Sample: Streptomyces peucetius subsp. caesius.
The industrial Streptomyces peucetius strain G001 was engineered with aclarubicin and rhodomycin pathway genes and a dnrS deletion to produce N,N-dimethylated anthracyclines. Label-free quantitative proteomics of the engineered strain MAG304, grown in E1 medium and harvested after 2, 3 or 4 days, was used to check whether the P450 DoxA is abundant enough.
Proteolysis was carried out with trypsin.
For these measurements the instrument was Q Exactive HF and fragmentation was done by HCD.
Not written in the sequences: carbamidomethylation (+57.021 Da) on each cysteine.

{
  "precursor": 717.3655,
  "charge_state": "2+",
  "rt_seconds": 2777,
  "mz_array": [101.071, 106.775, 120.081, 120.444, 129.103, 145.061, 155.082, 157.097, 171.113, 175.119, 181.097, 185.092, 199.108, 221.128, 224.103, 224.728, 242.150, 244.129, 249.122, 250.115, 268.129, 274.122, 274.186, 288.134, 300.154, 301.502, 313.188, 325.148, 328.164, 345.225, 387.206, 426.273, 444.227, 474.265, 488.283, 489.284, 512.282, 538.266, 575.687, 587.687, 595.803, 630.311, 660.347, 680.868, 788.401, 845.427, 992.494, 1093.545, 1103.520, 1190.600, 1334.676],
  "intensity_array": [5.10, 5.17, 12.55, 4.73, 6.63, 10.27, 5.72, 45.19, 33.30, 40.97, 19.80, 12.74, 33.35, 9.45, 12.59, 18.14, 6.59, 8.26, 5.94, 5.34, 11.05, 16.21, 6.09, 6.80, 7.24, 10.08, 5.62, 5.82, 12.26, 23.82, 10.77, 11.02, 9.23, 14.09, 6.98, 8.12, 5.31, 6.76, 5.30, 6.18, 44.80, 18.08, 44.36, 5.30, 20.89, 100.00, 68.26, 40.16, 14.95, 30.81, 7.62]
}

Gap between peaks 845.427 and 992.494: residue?
Gap of 147.067 observed, consistent with residue mass 147.068 for phenylalanine (F).

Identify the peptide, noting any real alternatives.
1. VGSPTFGQWEAVR	confident

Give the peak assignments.
y7: 845.427
y8: 992.494
b2: 157.097
y10^2: 595.803
y5: 660.347
y1: 175.119
y9: 1093.545
PT internal: 199.108
AV internal: 171.113
y10: 1190.600
y3: 345.225
y6: 788.401
PT-H2O internal: 181.097
y11-H2O^2: 630.311
y4: 474.265
SP internal: 185.092
imm. F: 120.081
GS internal: 145.061
TF-CO internal: 221.128
b3: 244.129
EAV internal: 300.154
y9-H2O^2: 538.266
a2: 129.103
y2: 274.186
TF internal: 249.122
imm. Q: 101.071

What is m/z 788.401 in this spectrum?
The ion y6 accounts for m/z 788.401: the last 6 residues (QWEAVR), charge 1+.

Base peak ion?
It is y7 at m/z 845.427: the last 7 residues (GQWEAVR), charge 1+.

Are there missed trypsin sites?
No missed sites.

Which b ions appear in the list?
b2 and b3.